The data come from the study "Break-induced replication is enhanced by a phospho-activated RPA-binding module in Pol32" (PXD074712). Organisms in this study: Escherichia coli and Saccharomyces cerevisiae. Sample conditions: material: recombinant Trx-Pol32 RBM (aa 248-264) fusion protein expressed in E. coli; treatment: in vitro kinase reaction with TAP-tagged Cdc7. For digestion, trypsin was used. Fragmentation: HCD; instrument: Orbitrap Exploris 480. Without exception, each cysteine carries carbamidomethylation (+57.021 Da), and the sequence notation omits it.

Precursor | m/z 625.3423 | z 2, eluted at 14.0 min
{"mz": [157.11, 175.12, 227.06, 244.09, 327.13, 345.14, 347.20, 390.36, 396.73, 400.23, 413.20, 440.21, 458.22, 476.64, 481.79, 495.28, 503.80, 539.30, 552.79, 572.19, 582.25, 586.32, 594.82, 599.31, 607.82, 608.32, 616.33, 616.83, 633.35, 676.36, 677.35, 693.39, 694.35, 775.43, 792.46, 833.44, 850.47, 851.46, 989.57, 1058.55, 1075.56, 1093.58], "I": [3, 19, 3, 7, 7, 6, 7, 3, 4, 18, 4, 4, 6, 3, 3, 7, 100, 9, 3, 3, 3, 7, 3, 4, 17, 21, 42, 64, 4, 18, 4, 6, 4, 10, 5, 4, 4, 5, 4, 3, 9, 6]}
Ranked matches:
  QDTIVHRPQR (99%)
Precursor mass error: +1.1 ppm
Matched intensity: 78%
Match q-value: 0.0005
Protein's organism: Escherichia coli
Measured neutral mass: 1248.670 Da
Order not shown by the fragments: Q1-D2, P8-Q9
Fragment assignments: y1-H2O 157.11 | y1 175.12 | b2-NH3 227.06 | b2 244.09 | b3-H2O 327.13 | b3 345.14 | y5++ 347.20 | y6++ 396.73 | y3 400.23 | b4-H2O 440.21 | b4 458.22 | y8-NH3++ 495.28 | y8++ 503.80 | y4-NH3 539.30 | p-H2O++ 616.33 | p-NH3++ 616.83 | y5-NH3 676.36 | y5 693.39 | b6 694.35 | y6-NH3 775.43 | y6 792.46 | y8-NH3 989.57 | b9 1075.56